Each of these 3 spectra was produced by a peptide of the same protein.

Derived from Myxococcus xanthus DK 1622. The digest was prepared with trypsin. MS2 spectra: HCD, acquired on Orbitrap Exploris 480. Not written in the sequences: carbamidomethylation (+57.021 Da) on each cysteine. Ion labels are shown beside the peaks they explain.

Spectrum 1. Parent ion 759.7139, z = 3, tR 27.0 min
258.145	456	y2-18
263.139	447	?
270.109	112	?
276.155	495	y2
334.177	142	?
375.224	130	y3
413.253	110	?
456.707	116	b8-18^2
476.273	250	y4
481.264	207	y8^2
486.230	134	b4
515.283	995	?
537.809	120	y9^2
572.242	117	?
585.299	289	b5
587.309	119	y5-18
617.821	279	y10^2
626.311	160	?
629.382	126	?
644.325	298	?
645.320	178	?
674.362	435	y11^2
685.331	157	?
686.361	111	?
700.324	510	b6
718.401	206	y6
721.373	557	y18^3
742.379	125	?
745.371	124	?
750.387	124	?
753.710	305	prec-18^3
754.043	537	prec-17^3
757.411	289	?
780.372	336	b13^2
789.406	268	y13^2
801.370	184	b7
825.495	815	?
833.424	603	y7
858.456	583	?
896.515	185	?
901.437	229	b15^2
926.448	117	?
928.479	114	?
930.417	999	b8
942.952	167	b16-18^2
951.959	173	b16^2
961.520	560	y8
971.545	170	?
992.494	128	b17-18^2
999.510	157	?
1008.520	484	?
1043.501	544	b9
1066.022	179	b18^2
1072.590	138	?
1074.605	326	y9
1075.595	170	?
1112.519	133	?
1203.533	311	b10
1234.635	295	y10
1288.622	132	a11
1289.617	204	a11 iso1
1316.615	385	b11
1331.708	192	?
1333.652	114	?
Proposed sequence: DRDVVDTELCLKDLETVEK
P(correct): 99%

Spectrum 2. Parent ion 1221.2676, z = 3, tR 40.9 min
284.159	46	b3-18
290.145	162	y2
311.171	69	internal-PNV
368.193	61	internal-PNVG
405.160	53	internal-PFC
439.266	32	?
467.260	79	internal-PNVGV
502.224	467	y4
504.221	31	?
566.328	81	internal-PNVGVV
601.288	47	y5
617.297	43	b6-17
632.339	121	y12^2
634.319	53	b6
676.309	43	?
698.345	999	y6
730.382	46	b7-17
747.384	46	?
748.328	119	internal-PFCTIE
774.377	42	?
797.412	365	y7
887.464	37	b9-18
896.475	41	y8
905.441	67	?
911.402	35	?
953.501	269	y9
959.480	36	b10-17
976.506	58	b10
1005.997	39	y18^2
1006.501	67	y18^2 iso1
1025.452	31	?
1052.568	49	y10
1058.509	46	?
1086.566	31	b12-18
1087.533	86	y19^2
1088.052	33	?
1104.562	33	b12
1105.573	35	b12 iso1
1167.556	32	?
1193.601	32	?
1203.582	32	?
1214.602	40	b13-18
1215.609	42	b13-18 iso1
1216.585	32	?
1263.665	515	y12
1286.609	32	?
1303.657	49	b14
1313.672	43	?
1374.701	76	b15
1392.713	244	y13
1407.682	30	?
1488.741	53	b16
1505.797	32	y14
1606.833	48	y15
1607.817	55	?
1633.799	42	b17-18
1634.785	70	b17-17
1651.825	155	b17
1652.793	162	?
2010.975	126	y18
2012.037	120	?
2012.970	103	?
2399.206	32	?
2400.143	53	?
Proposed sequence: STLFNALSAAGAQAANYPFCTIEPNVGVVPVPDDR
P(correct): 99%

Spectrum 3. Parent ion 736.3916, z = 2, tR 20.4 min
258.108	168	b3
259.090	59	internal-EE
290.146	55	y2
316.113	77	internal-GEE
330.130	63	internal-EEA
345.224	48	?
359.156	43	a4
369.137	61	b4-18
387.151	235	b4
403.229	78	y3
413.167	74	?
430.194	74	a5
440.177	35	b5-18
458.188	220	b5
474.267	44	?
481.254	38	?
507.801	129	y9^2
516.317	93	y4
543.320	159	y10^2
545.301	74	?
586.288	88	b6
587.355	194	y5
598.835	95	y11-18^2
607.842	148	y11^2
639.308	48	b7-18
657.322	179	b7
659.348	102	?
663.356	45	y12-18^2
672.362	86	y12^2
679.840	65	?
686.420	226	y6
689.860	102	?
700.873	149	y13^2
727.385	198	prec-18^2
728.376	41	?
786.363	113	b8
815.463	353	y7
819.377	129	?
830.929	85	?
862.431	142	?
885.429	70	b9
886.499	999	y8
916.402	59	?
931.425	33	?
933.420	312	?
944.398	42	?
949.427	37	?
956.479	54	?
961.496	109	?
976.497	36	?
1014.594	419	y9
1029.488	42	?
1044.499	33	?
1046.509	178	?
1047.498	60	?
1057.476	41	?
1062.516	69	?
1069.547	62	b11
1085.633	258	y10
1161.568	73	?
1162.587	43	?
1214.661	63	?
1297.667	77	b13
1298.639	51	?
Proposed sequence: AGEEAKAEVALLDR
P(correct): 99%

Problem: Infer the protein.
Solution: Ribosome-binding ATPase YchF (ychF, Q1DF97).

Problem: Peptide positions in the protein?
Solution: STLFNALSAAGAQAANYPFCTIEPNVGVVPVPDDR (16-50), DRDVVDTELCLKDLETVEK (124-142), AGEEAKAEVALLDR (157-170).

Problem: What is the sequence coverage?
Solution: 68 of 369 residues (18%).